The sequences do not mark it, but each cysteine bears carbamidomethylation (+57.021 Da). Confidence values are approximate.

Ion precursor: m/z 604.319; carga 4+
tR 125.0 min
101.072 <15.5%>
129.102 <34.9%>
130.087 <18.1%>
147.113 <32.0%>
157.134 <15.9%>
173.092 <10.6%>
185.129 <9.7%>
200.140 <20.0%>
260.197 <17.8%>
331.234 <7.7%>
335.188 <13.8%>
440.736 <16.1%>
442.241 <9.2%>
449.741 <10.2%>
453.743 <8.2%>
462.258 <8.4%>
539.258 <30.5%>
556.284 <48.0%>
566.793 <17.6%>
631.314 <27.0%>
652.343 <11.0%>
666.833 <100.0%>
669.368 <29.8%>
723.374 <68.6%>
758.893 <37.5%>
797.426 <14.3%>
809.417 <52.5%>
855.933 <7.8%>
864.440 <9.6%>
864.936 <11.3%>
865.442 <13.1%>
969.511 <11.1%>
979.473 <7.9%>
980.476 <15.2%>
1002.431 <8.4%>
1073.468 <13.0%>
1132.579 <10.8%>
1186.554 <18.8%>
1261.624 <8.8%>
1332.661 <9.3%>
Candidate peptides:
  KQNANLQTAIAEAEQRGEMALK (0.99)
Formula: C100H172N32O35S
Monoisotopic mass: 2413.2384 Da
Intensity explained: 87%
Protein's organism: Homo sapiens
Observed mass: 2413.247 Da
Peaks accounted for:
101.07 → imm. Q
129.10 → y1-H2O
130.09 → y1-NH3
147.11 → y1
157.13 → int AI-CO
173.09 → int TA
185.13 → int AI
260.20 → y2
331.23 → y3
335.19 → b6++
440.74 → b8-H2O++
442.24 → b4
449.74 → b8++
539.26 → b5-NH3
556.28 → b5
566.79 → y10++
631.31 → y11++
652.34 → b6-NH3
666.83 → y12++
669.37 → b6
723.37 → y13++
758.89 → y14++
797.43 → b7
809.42 → y15++
864.44 → y16-H2O++
864.94 → y16-NH3++
865.44 → y16-NH3++ isotope
969.51 → b9
1132.58 → y10
1261.62 → y11
1332.66 → y12

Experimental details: The material is from Homo sapiens. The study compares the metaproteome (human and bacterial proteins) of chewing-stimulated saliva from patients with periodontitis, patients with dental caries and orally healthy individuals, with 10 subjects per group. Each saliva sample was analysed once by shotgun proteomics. Sample conditions: material: stimulated saliva; extract: LysC and trypsin digest; method: nano-LC C18 reversed phase, Q Exactive HF, top12 DDA HCD. Protein digestion was performed with trypsin. MS/MS fragmentation: HCD.